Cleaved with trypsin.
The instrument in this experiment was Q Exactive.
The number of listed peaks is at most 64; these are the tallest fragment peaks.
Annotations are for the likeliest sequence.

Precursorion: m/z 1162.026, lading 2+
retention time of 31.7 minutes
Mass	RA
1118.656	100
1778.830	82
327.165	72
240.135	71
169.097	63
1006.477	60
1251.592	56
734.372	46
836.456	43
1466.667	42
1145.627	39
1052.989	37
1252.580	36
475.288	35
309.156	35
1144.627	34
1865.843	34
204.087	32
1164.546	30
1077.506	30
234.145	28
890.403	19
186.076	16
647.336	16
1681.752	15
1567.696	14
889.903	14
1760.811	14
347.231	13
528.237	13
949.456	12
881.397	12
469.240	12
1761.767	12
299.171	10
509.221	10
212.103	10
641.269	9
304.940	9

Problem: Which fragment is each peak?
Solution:
169.097 int(PA)
212.103 int(PN)
234.145 y2
240.135 int(PAA)
327.165 int(PAAS)
347.231 y3
475.288 y4
528.237 int(PNTSQ)
647.336 y6
734.372 y7
881.397 y18-NH3++
889.903 y18++
890.403 y18++ isotope
949.456 y9
1006.477 y10
1052.989 y22++
1077.506 y11
1164.546 y12
1251.592 y13
1466.667 y15
1567.696 y16
1681.752 y17
1760.811 y18-H2O
1761.767 y18-NH3
1778.830 y18
1865.843 y19

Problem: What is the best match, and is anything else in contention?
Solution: {"SMPAASPNTSQSSAGSQSGDQLSK": "secure"}

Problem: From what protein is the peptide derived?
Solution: RRM domain-containing protein (DPMN_063662, A0A9D4CAY4), residues 16 to 39; the same sequence is also encoded elsewhere (other genes: 1).

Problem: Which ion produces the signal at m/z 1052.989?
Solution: The peak at m/z 1052.989 is the ion y22++, which here means the last 22 residues (PAASPNTSQSSAGSQSGDQLSK), charge 2+.

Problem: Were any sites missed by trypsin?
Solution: Count: 0.

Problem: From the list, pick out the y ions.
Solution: y2, y3, y4, y6, y7, y9, y10, y11, y12, y13, y15, y16, y17, y18, y19 and y22.